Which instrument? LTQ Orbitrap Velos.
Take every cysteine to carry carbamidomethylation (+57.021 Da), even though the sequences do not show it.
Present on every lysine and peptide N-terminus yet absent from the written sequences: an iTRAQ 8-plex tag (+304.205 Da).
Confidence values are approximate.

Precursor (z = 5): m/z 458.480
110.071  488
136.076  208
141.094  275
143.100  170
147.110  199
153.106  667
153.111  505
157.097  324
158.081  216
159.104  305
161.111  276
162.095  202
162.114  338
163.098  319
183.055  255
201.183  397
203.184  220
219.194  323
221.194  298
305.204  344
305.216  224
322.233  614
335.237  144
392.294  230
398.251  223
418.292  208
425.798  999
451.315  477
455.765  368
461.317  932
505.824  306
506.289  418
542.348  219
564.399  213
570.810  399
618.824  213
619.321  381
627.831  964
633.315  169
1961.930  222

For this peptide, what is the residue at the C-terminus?
R (arginine).

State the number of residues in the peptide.
12 amino acid residues.

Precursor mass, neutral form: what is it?
2287.364 Da, calculated as (m/z − 1.00728) × 5.

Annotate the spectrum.
398.251: y4++; 455.765: y5++ +D; 506.289: y6++ +T; 570.810: y7++ +E; 627.831: y8++ +N; 418.292: b1 +I; 425.798: b2++ +K; 461.317: b3++ +A; 618.824: y8-H2O++; 619.321: y8-NH3++; 305.216: intact tag

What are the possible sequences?
IKALNETDSTKR, confident, 99%

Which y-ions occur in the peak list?
y4, y5, y6, y7 and y8.